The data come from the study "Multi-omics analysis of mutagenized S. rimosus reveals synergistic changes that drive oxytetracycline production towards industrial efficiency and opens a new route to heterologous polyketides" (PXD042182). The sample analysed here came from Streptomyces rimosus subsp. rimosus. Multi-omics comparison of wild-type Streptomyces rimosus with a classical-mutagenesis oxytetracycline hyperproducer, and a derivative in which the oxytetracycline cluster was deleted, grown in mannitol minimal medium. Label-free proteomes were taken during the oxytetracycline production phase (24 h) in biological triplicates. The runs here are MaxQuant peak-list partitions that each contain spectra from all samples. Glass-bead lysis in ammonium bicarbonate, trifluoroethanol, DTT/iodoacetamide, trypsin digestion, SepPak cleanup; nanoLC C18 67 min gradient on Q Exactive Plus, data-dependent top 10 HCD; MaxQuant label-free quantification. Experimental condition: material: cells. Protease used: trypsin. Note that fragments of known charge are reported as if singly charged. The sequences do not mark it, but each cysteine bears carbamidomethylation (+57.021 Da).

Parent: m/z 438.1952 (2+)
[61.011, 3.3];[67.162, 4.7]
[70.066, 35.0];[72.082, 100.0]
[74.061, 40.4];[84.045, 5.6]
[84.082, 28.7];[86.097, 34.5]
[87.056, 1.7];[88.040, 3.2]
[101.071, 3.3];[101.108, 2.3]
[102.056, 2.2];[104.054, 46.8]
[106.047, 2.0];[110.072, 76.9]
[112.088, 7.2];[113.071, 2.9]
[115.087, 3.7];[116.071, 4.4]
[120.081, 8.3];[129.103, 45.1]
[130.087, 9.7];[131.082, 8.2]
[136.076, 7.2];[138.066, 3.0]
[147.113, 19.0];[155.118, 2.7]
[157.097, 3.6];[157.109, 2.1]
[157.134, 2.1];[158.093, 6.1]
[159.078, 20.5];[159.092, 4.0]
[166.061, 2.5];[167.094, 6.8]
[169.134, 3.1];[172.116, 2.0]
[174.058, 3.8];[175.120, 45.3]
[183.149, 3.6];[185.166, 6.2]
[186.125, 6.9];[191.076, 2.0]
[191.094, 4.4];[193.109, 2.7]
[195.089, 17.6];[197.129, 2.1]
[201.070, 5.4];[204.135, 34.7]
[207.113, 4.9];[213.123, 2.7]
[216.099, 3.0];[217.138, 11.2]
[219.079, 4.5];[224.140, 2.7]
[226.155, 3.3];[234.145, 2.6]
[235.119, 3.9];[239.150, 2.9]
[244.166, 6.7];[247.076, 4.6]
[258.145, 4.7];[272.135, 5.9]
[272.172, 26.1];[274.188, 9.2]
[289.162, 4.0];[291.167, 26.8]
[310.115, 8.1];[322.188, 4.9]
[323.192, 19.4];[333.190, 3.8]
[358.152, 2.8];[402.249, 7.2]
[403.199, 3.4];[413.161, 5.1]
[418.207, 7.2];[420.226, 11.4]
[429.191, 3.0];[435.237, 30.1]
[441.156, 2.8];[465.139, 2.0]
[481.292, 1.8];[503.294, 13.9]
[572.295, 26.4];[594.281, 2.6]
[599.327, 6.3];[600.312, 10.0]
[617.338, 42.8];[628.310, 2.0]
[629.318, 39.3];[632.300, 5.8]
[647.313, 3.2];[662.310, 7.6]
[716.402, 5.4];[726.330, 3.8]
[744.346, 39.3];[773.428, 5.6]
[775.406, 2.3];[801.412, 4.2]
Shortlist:
#1 MDGHYPR, 0.99
Chemical formula: C37H54N12O11S
Monoisotopic mass: 874.3756 Da
Precursor error: +0.3 ppm
Matched intensity: 37%
Bond coverage: 6 of 6
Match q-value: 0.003
Protein match: Peptidase M48 domain-containing protein (SRIMR7_27210, A0ABY3Z8P2)
Residues: 280-286
Taxon: Streptomyces rimosus
Precursor neutral mass: 874.376 Da
Peak labels:
70.066  immonium P
88.040  immonium D
104.054  immonium M
110.072  immonium H
112.088  immonium R-NH3
136.076  immonium Y
157.109  y1-H2O
158.093  y1-NH3
175.120  y1
219.079  a2
247.076  b2
272.172  y2
310.115  DGH internal
358.152  GHY internal
413.161  a4
418.207  y3-NH3
429.191  prec-H2O²⁺
435.237  y3
441.156  b4
572.295  y4
629.318  y5
726.330  y6-H2O
744.346  y6